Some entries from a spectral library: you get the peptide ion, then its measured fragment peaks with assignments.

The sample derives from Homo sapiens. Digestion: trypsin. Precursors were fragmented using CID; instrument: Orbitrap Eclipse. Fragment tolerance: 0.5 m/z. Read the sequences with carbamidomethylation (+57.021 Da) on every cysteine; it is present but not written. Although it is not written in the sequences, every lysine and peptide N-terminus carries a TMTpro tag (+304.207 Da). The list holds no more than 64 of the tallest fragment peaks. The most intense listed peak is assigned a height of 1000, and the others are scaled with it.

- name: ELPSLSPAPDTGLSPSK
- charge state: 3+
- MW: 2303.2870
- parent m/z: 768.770
318.36 | 88 "y3++",
361.72 | 52 "y4++",
451.30 | 78 "y1",
484.25 | 38,
538.41 | 54 "y2",
547.43 | 117 "b2",
548.42 | 65,
551.12 | 43,
571.26 | 88,
572.35 | 67,
594.65 | 93,
603.63 | 361 "y9++",
604.32 | 46,
634.54 | 43,
635.46 | 1000 "y3",
636.47 | 375 "y3 isotope",
637.48 | 44,
670.10 | 36,
678.65 | 81 "y11-H2O++",
679.53 | 46,
687.70 | 428 "y11++",
688.45 | 50,
707.31 | 130 "b11++",
717.18 | 44,
721.31 | 61,
722.41 | 407 "y4",
723.49 | 189 "y4 isotope",
726.66 | 107 "b12-H2O++",
731.50 | 131 "b4",
735.80 | 133 "b12++",
739.40 | 115,
740.42 | 98,
742.47 | 44,
754.97 | 81,
757.21 | 72,
783.30 | 48,
792.29 | 180 "b13++",
821.99 | 49 "y14-H2O++",
826.71 | 201 "b14-H2O++",
827.45 | 86,
835.44 | 136 "b14++ or y5",
836.04 | 524,
844.57 | 221 "b5",
845.61 | 120 "b5 isotope",
859.57 | 50,
892.65 | 63 "y6",
913.58 | 77 "b6-H2O",
914.51 | 63,
921.18 | 40,
922.07 | 55,
931.56 | 365 "b6",
932.59 | 227 "b6 isotope",
933.55 | 47,
1074.67 | 44,
1075.57 | 40,
1099.67 | 285 "b8",
1100.66 | 289,
1101.67 | 40,
1205.66 | 41 "y9",
1206.76 | 48,
1376.82 | 39,
1377.81 | 63,
1382.78 | 54,
1583.94 | 40
Confidence: 99%

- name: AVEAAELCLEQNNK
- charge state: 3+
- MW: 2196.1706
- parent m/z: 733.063
373.99 | 216 "b5++",
388.36 | 287,
395.54 | 145,
403.21 | 178,
404.32 | 180 "y4++",
438.48 | 583,
451.43 | 735 "y1",
452.39 | 140 "y1 isotope",
460.16 | 105,
495.04 | 943 "b7++",
503.48 | 108,
516.68 | 208,
517.48 | 135,
525.62 | 143 "y6++",
529.60 | 1000,
531.36 | 102,
548.38 | 136 "y2-NH3",
565.44 | 835 "y2",
566.39 | 386 "y2 isotope",
575.12 | 677 "b8++",
586.16 | 975,
587.00 | 107,
596.73 | 140,
604.49 | 144 "b3",
605.59 | 197 "y7++",
631.36 | 230 "b9++",
631.96 | 323,
645.39 | 179,
653.57 | 114,
662.44 | 405,
663.48 | 116,
675.44 | 214 "b4",
676.46 | 100 "b4 isotope",
679.44 | 931 "y3",
680.44 | 371 "y3 isotope",
695.80 | 162 "b10++",
696.48 | 390,
715.83 | 197,
721.81 | 592,
746.52 | 212 "b5",
747.49 | 129 "b5 isotope",
790.50 | 344,
791.53 | 169,
807.55 | 384 "y4",
808.69 | 466,
817.31 | 755 "b12++",
818.08 | 99,
865.94 | 137,
873.83 | 118,
874.56 | 749,
875.55 | 670,
876.54 | 425,
919.54 | 271 "y5-NH3",
920.54 | 173 "y5-NH3 isotope",
936.51 | 284 "y5",
937.53 | 219,
988.65 | 641 "b7",
989.60 | 553,
1148.68 | 306 "b8",
1149.68 | 356,
1261.73 | 174 "b9",
1262.73 | 249,
1390.80 | 122 "b10",
1391.81 | 290
Confidence: 99%

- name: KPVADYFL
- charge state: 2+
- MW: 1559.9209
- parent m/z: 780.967
355.18 | 13,
369.33 | 79,
383.19 | 16,
388.36 | 17,
417.87 | 17,
451.31 | 26,
453.39 | 37,
467.39 | 150,
488.91 | 13,
502.88 | 101 "b4++",
511.66 | 32,
518.33 | 15,
546.30 | 33,
560.37 | 1000 "b5++",
561.03 | 51,
564.38 | 11,
580.40 | 12,
581.46 | 10,
582.45 | 16,
627.96 | 92,
641.91 | 657 "b6++",
665.40 | 16,
693.40 | 42,
701.50 | 222,
706.39 | 13,
709.52 | 25,
715.41 | 774 "b7++",
716.06 | 40,
724.44 | 82,
736.74 | 22,
737.58 | 332 "b1",
738.33 | 26,
745.88 | 11,
757.99 | 16,
772.10 | 17,
824.47 | 145 "y7",
825.49 | 13 "y7 isotope",
933.67 | 28 "b3",
958.65 | 23,
959.59 | 24,
960.71 | 16,
962.57 | 15,
963.60 | 18,
964.63 | 21,
965.60 | 17,
1004.77 | 16,
1090.92 | 11,
1092.93 | 17,
1119.82 | 27 "b5",
1256.75 | 18,
1269.82 | 12,
1272.80 | 12,
1274.78 | 20,
1282.82 | 27 "b6",
1328.81 | 13,
1331.82 | 32,
1399.88 | 99,
1400.86 | 147,
1401.85 | 49,
1402.91 | 52,
1403.90 | 90,
1404.89 | 115,
1405.88 | 145,
1406.84 | 100
Confidence: 95%

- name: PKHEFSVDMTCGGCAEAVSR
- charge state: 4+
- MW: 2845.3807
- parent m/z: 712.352
262.22 | 195 "y2",
361.25 | 112 "y3",
396.92 | 95 "y7++",
416.81 | 86,
432.29 | 287 "y4",
439.83 | 144,
445.65 | 74,
472.78 | 120,
517.20 | 1000,
534.02 | 430 "y10++",
551.11 | 204 "b4++",
561.09 | 756,
562.39 | 93,
579.67 | 113,
584.27 | 105 "y11++",
585.02 | 231,
588.61 | 951,
594.56 | 853 "b10+++",
600.32 | 94,
611.57 | 181,
624.56 | 125 "b5++",
632.47 | 593 "y6",
633.42 | 217 "y6 isotope",
636.57 | 349,
638.67 | 346,
642.00 | 646,
647.99 | 646 "b11+++",
659.04 | 76,
667.01 | 536 "b12+++",
668.11 | 93,
679.90 | 78,
685.96 | 709 "b13+++",
691.55 | 114,
730.10 | 195,
732.74 | 263,
733.79 | 75,
739.34 | 359 "b14+++",
763.05 | 357 "b15+++",
775.20 | 402 "b8++",
792.40 | 218 "y7",
793.43 | 93 "y7 isotope",
796.82 | 68,
800.13 | 69,
806.13 | 814 "b16+++",
829.82 | 963 "b17+++",
840.76 | 477 "b9++",
841.55 | 74,
849.42 | 280 "y8",
850.46 | 140 "y8 isotope",
862.88 | 726,
882.25 | 260 "b10-H2O++",
891.00 | 277 "b10++",
891.73 | 470,
906.46 | 701 "y9",
907.45 | 376 "y9 isotope",
908.50 | 84,
971.28 | 234 "b11++",
999.70 | 104 "b12++",
1028.32 | 188 "b13++",
1066.46 | 321 "y10",
1067.47 | 260 "y10 isotope",
1068.48 | 79,
1167.53 | 99 "y11",
1168.53 | 76 "y11 isotope"
Confidence: 99%